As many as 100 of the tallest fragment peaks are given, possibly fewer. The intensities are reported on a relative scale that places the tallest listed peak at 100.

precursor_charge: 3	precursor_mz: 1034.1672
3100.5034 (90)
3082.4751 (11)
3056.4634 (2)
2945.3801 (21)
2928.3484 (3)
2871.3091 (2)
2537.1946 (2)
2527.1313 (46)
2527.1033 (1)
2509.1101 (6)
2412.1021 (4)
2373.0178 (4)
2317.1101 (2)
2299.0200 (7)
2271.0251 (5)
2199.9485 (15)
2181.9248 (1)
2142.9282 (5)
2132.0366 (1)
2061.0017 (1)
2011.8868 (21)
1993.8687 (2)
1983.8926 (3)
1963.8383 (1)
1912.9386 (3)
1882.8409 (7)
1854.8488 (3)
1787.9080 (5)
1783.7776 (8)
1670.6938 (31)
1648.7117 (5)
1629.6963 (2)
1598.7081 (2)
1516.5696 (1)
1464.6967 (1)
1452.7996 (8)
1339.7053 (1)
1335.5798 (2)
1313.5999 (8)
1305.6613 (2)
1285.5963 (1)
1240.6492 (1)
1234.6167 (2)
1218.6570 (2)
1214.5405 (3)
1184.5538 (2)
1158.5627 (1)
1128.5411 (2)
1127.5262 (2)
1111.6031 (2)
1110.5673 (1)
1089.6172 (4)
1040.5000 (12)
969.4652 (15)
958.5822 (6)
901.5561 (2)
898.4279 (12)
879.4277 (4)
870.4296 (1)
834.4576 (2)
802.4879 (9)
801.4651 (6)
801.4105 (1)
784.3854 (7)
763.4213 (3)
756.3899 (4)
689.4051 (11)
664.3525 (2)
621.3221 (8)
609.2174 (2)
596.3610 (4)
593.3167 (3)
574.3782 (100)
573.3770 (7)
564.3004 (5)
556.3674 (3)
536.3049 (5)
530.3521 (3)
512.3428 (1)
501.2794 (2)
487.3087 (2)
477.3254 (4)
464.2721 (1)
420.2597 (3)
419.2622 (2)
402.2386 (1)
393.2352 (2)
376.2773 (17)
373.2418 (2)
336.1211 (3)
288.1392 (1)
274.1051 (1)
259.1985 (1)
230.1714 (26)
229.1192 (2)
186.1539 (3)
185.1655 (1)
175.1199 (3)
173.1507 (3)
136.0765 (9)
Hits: {"[TMT6plex]-GNYGYNAASGEYGDLVEMGVLDPTK[TMT6plex] and a sodium ion in place of a proton (+21.982 Da), position not fixed by the fragments": "very likely"}
Precursor neutral mass: 3099.480 Da
Explained peaks:
- 136.08: imm Y
- 229.12: int(VE)
- 230.17: tag ion
- 259.20: a1
- 274.11: int(SGE)
- 288.14: int(MGV)
- 373.24: a2
- 376.28: y1
- 393.24: y5-NH3++
- 477.33: y2
- 536.30: a3
- 556.37: y3-H2O
- 564.30: b3
- 574.38: y3
- 621.32: b4
- 689.41: y4
- 756.39: a5
- 784.39: b5
- 802.49: y5
- 870.43: a6
- 898.43: b6
- 901.56: y6
- 958.58: y7
- 969.47: b7
- 1040.50: b8
- 1089.62: y8
- 1127.53: b9
- 1184.55: b10
- 1218.66: y9
- 1285.60: a11
- 1313.60: b11
- 1670.69: b14
- 1783.78: b15
- 1787.91: y14
- 1854.85: a16
- 1882.84: b16
- 1983.89: a17
- 1993.87: b17-H2O
- 2011.89: b17
- 2061.00: y17
- 2132.04: y18
- 2142.93: b18
- 2181.92: b19-H2O
- 2199.95: b19
- 2271.03: a20
- 2299.02: b20
- 2317.11: y20
- 2412.10: b21
- 2509.11: b22-H2O
- 2527.13: b22
- 2537.19: y22
- 3100.50: precursor

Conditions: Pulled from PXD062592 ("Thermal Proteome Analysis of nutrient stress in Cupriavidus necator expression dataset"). Species sampled: Cupriavidus necator H16. The sample: strain: H16; material: cells. Proteolysis was carried out with trypsin. The instrument was Q Exactive. Multiply charged fragments may be listed at their singly charged m/z, since the data were charge-deconvoluted.